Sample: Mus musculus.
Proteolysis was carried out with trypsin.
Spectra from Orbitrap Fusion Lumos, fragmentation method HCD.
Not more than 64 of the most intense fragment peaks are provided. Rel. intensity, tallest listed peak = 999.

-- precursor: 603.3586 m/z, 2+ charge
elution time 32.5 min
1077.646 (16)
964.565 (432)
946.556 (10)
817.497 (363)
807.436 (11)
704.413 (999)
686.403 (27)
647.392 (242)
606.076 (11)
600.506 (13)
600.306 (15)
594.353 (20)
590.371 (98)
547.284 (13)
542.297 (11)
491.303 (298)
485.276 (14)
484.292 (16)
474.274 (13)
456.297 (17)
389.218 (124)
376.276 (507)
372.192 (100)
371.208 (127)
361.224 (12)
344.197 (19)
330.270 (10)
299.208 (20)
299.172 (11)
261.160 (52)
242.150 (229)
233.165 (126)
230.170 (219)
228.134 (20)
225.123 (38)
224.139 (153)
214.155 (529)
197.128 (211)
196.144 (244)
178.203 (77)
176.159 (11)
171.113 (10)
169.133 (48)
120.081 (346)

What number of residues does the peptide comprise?
The peptide is 9 residues long.

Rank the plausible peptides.
1. QIFLGGVDK(tmt) - very strong, 99%

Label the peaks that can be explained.
imm. F 120.081
LG internal 171.113
a2 214.155
b2-H2O 224.139
b2-NH3 225.123
LGG internal 228.134
tag ion 230.170
IF-CO internal 233.165
b2 242.150
IF internal 261.160
y5-NH3++ 344.197
a3 361.224
b3-H2O 371.208
b3-NH3 372.192
y1 376.276
b3 389.218
y2-NH3 474.274
b4-H2O 484.292
b4-NH3 485.276
y2 491.303
b5-NH3 542.297
y3 590.371
p-H2O++ 594.353
y4 647.392
y5-H2O 686.403
y5 704.413
y6 817.497
y7-H2O 946.556
y7 964.565
y8 1077.646

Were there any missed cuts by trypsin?
No missed sites.

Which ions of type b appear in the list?
b2 and b3.

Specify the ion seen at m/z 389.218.
m/z 389.218 is labelled b3, which refers to the first 3 residues (QIF), charge 1+.

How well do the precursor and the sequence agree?
That is an error of +0.6 ppm, since the calculated m/z is 603.3582.